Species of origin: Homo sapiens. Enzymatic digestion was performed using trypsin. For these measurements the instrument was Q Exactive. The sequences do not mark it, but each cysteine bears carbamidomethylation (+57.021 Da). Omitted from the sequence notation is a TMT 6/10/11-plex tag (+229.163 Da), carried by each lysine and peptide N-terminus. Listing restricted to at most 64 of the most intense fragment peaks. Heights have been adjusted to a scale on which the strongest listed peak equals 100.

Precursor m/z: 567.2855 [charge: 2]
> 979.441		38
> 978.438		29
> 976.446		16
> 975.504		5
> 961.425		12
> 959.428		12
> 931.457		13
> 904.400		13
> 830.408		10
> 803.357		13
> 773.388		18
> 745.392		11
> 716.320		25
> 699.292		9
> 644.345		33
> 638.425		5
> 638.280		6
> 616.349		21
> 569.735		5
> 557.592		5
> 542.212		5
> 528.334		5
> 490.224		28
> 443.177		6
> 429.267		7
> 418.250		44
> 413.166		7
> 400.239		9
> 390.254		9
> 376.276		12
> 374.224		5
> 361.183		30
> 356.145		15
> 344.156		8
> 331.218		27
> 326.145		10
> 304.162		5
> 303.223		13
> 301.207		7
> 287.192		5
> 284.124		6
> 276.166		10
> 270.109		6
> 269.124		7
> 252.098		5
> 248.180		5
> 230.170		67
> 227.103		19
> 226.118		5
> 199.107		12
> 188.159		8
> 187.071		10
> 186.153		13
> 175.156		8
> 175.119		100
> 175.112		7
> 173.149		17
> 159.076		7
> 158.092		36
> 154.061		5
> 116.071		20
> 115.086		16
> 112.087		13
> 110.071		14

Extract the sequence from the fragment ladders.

In neutral form, the 2+ precursor at m/z 567.2855 has a mass of 1132.556 Da.

y series (read from the C-terminus; start 19.018, water plus a proton):
y1 175.119: +156.101 = R
y2 304.162: +129.043 = E
y3 361.183: +57.021 = G
y4 490.224: +129.041 = E
y6 716.320: +226.096 = a gap that could be E + P
y7 803.357: +87.037 = S
Final y -> MH+: 330.21 = T with the terminal +229.16

The b ladder begins at 1.007 (a proton) and is read from the N-terminus:
b1 331.218: +330.211 = T with the terminal +229.16
b2 418.250: +87.032 = S
b4 644.345: +226.095 = a gap that could be E + P
b5 773.388: +129.043 = E
b6 830.408: +57.020 = G
The gap from the last b ion to the whole peptide (MH+, less water) is 285.15, which corresponds to a gap that could be E + R, or V + W

Result: TS{226.095}EGER, incomplete where a mass is shown.

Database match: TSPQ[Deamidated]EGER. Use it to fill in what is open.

226.095: PQ[Deamidated], 226.095 by calculation
Whole peptide: calculated 1132.556 Da, measured 1132.556.

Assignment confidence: probable
Fragment ions: y1 = 175.119 | y2 = 304.162 | y3 = 361.183 | y4 = 490.224 | y6 = 716.320 | y7 = 803.357 | b1 = 331.218 | b2 = 418.250 | b4 = 644.345 | b5 = 773.388 | b6 = 830.408 | y1-NH3 = 158.092 | y3-NH3 = 344.156 | y6-NH3 = 699.292 | b2-H2O = 400.239 | a1 = 303.223 | a2 = 390.254 | a4 = 616.349 | a5 = 745.392 | internal EG-CO = 159.076 | internal EG = 187.071 | internal PQ[Deamidated]-CO = 199.107 | internal PQ[Deamidated] = 227.103 | internal PQ[Deamidated]E = 356.145 | internal PQ[Deamidated]EG = 413.166 | internal SPQ[Deamidated]E = 443.177 | internal PQ[Deamidated]EGE = 542.212 | R-NH3 immonium = 112.087 | intact tag = 230.170